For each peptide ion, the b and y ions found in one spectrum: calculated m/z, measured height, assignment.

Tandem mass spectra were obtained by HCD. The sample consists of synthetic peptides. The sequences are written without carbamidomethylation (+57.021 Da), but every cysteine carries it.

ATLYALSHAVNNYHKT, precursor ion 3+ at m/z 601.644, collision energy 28
120.066: 10 [y1+]
173.092: 320 [b2+]
248.160: 130 [y2+]
286.176: 50 [b3+]
385.219: 70 [y3+]
388.688: 10 [y6++]
429.229: 30 [b8++]
449.239: 40 [b4+]
520.277: 20 [b5+]
542.270: 100 [y9++]
548.283: 30 [y4+]
585.786: 160 [y10++]
642.328: 210 [y11++]
662.326: 20 [y5+]
677.847: 649 [y12++]
759.378: 999 [y13++]
776.369: 70 [y6+]
815.920: 559 [y14++]
857.452: 20 [b8+]
866.444: 60 [y15++]
875.437: 50 [y7+]
928.489: 10 [b9+]
946.474: 60 [y8+]
1083.533: 30 [y9+]
1170.565: 20 [y10+]

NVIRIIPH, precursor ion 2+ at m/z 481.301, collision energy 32
156.077: 360 [y1+]
214.119: 90 [b2+]
242.156: 50 [b4++]
253.130: 659 [y2+]
298.698: 50 [b5++]
483.304: 210 [b4+]
596.388: 360 [b5+]
709.472: 999 [b6+]
748.483: 300 [y6+]

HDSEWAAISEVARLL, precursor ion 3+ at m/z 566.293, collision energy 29
132.102: 110 [y1+]
245.186: 60 [y2+]
253.093: 60 [b2+]
286.200: 10 [y5++]
328.127: 50 [b5++]
363.646: 200 [b6++]
394.237: 40 [y7++]
399.164: 200 [b7++]
401.287: 90 [y3+]
450.779: 30 [y8++]
455.706: 80 [b8++]
469.168: 60 [b4+]
472.324: 360 [y4+]
499.222: 80 [b9++]
571.393: 480 [y5+]
655.247: 140 [b5+]
700.435: 350 [y6+]
726.284: 390 [b6+]
726.847: 120 [b13++]
783.389: 50 [b14++]
787.467: 999 [y7+]
797.321: 949 [b7+]
900.551: 170 [y8+]
910.405: 120 [b8+]
971.588: 50 [y9+]
997.437: 10 [b9+]
1126.480: 40 [b10+]

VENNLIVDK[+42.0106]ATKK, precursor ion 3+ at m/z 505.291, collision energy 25
147.113: 20 [y1+]
229.118: 170 [b2+]
416.250: 40 [y7++]
457.204: 10 [b4+]
472.792: 40 [y8++]
529.334: 40 [y9++]
570.288: 50 [b5+]
586.356: 80 [y10++]
617.398: 30 [y5+]
643.377: 999 [y11++]
683.372: 10 [b6+]
707.899: 819 [y12++]
732.425: 50 [y6+]
831.493: 120 [y7+]
944.578: 50 [y8+]
1057.662: 10 [y9+]

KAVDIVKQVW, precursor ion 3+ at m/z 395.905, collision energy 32
200.139: 351 [b2+]
205.097: 999 [y1+]
299.208: 370 [b3+]
414.235: 980 [b4+]
441.774: 130 [b8++]
527.319: 777 [b5+]
560.319: 333 [y4+]
626.387: 648 [b6+]
754.482: 407 [b7+]

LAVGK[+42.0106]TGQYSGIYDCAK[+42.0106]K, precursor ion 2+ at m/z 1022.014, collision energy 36
147.113: 130 [y1+]
185.128: 639 [b2+]
284.197: 150 [b3+]
317.218: 889 [y2+]
341.218: 310 [b4+]
388.255: 430 [y3+]
511.324: 40 [b5+]
548.286: 999 [y4+]
663.313: 569 [y5+]
826.376: 909 [y6+]
939.460: 150 [y7+]
996.482: 490 [y8+]
1083.514: 569 [y9+]
1246.577: 380 [y10+]
1431.657: 260 [y12+]
1532.705: 180 [y13+]

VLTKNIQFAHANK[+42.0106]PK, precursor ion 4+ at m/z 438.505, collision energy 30
147.113: 90 [y1+]
213.160: 160 [b2+]
244.166: 310 [y2+]
368.709: 340 [y6++]
404.227: 70 [y7++]
414.271: 70 [y3+]
477.761: 210 [y8++]
479.937: 350 [y12+++]
513.619: 679 [y13+++]
528.314: 180 [y4+]
541.791: 210 [y9++]
551.314: 410 [y14+++]
598.333: 300 [y10++]
599.351: 400 [y5+]
655.354: 999 [y11++]
719.402: 320 [y12++]
736.410: 380 [y6+]
769.926: 120 [y13++]
807.447: 220 [y7+]
954.516: 240 [y8+]
1082.574: 120 [y9+]
1195.658: 20 [y10+]

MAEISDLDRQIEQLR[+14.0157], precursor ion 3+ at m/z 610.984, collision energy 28
189.135: 20 [y1+]
203.085: 190 [b2+]
332.127: 170 [b3+]
430.277: 20 [y3+]
445.212: 20 [b4+]
478.785: 70 [y7++]
536.299: 30 [y8++]
559.320: 30 [y4+]
592.841: 140 [y9++]
650.354: 110 [y10++]
672.404: 10 [y5+]
693.870: 739 [y11++]
750.412: 569 [y12++]
800.462: 10 [y6+]
814.934: 999 [y13++]
850.452: 759 [y14++]

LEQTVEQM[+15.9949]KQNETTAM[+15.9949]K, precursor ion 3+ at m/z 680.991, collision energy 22
147.113: 60 [y1+]
243.134: 490 [b2+]
371.193: 240 [b3+]
472.240: 70 [b4+]
567.281: 130 [y5+]
571.309: 120 [b5+]
607.281: 80 [y10++]
616.303: 90 [b10++]
671.310: 100 [y11++]
673.324: 100 [b11++]
696.323: 100 [y6+]
735.832: 599 [y12++]
785.366: 420 [y13++]
835.890: 799 [y14++]
899.919: 999 [y15++]
964.440: 270 [y16++]